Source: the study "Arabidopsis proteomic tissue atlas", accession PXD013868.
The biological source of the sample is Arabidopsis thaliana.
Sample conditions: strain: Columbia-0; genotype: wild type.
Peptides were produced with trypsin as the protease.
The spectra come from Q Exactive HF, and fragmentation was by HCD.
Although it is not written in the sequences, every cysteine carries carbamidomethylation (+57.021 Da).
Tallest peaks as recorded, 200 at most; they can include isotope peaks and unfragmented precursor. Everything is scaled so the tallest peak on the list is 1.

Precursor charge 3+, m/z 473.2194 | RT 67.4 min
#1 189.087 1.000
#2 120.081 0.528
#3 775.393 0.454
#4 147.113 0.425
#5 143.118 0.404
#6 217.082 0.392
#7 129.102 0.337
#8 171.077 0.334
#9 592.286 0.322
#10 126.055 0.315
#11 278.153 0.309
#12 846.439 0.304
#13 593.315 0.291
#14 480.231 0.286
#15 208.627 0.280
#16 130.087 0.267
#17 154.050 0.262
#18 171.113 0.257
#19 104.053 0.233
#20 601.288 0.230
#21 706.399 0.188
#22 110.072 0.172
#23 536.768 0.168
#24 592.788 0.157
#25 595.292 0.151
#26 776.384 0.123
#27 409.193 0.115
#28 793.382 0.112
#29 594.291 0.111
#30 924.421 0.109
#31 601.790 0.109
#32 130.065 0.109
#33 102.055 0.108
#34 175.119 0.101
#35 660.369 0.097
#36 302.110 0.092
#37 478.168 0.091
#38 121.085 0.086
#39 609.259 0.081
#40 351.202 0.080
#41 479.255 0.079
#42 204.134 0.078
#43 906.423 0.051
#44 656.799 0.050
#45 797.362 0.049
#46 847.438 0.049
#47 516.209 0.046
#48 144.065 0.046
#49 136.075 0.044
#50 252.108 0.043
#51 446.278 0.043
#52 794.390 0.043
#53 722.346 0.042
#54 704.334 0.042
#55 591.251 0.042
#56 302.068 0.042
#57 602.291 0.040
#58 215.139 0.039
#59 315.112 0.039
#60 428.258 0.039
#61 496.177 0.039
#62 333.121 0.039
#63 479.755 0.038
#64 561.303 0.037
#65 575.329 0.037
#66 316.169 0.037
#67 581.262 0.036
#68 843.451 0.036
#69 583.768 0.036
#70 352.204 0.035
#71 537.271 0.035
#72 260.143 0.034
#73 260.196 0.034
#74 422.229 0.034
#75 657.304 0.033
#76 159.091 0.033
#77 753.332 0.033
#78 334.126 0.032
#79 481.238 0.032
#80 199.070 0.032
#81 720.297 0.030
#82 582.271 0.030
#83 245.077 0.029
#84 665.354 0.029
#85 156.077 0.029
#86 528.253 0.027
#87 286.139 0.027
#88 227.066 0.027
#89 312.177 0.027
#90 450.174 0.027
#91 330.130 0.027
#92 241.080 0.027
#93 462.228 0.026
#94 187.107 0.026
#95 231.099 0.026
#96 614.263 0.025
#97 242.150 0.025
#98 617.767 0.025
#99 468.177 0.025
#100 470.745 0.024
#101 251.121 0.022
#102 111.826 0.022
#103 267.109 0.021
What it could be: {"SEEDNHLLAMMK": 0.99}
Precursor error: -1.0 ppm | Explained intensity: 49% | Cleavages seen: 10 of 11 | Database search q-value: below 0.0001 | Neutral mass: 1416.636 Da | Order not fixed by the main ion series: S1-E2
Matched peaks: 102.055 immonium E, 104.053 immonium M, 110.072 immonium H, 129.102 y1-H2O+, 130.087 y1-NH3+, 147.113 y1+, 189.087 a2+, 199.070 b2-H2O+, 217.082 b2+, 227.066 int ED-H2O, 245.077 int ED, 252.108 int NH, 260.143 y2-H2O+, 278.153 y2+, 316.169 int LAM, 334.126 int AMM, 409.193 y3+, 422.229 y7++, 470.745 y8-NH3++, 479.255 y8++, 479.755 y8++ 13C, 480.231 y4+, 481.238 y4+ 13C, 496.177 int EDNH, 528.253 y9-NH3++, 536.768 y9++, 537.271 y9++ 13C, 592.286 y10-H2O++, 592.788 y10-H2O++ 13C, 593.315 y5+, 601.288 y10++, 601.790 y10++ 13C, 602.291 y10++ 13C2, 656.799 y11-H2O++, 657.304 y11-H2O++ 13C, 706.399 y6+, 843.451 y7+